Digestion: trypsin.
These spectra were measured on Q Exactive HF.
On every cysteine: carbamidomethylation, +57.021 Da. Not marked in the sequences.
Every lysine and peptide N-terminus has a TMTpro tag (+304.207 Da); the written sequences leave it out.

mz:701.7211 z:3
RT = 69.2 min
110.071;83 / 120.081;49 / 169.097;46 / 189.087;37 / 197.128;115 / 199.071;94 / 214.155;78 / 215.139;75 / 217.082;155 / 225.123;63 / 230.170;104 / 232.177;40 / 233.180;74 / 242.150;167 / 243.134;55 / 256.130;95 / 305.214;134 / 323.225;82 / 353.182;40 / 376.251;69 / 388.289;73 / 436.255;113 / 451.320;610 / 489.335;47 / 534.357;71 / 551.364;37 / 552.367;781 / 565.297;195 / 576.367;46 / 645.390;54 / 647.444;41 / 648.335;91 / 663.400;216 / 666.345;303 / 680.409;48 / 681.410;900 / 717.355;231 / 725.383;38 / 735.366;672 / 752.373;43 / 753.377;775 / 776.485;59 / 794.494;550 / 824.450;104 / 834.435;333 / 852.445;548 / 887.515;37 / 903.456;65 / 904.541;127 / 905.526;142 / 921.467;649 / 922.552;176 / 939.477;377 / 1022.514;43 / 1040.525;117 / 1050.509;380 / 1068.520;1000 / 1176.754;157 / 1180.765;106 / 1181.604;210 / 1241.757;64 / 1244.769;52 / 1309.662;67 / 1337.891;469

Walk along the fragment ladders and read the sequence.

Given a precursor m/z of 701.7211 and a charge of 3+, the neutral mass equals 2102.141 Da.

In the y series, reading runs from the C-terminus and begins at water plus a proton (19.018):
y1 451.320: +432.302 = K(+304.21)
y2 552.367: +101.047 = T
y3 681.410: +129.043 = E
y4 794.494: +113.084 = L/I
y5 922.552: +128.058 = Q
MH+ - last y ion: 1180.60 = an unread stretch

b series | from N-terminus | start H+ (1.007):
b1 436.255: +435.248 = M with the terminal +304.21
b2 565.297: +129.042 = E
b3 666.345: +101.048 = T
b4 753.377: +87.032 = S
b5 852.445: +99.068 = V
b6 939.477: +87.032 = S
b7 1068.520: +129.043 = E
b8 1181.604: +113.084 = L/I
b9 1309.662: +128.058 = Q

Peptide matched to the spectrum: METSVSEIQIETK, computed mass 2102.143 Da. Note that the steps do not separate L from I.

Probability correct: 99%
Peak identities: y1 = 451.32; y2 = 552.37; y3 = 681.41; y4 = 794.49; y5 = 922.55; b1 = 436.26; b2 = 565.30; b3 = 666.35; b4 = 753.38; b5 = 852.45; b6 = 939.48; b7 = 1068.52; b8 = 1181.60; b9 = 1309.66; y2-H2O = 534.36; y3-H2O = 663.40; y4-H2O = 776.49; y5-H2O = 904.54; y5-NH3 = 905.53; b3-H2O = 648.34; b4-H2O = 735.37; b5-H2O = 834.44; b6-H2O = 921.47; b7-H2O = 1050.51; a4 = 725.38; a5 = 824.45; a7 = 1040.53; TS internal = 189.09; SE-H2O internal = 199.07; IQ-CO internal = 214.16; EI-CO internal = 215.14; SE internal = 217.08; EI-H2O internal = 225.12; IQ internal = 242.15; EI internal = 243.13; cleaved tag = 305.21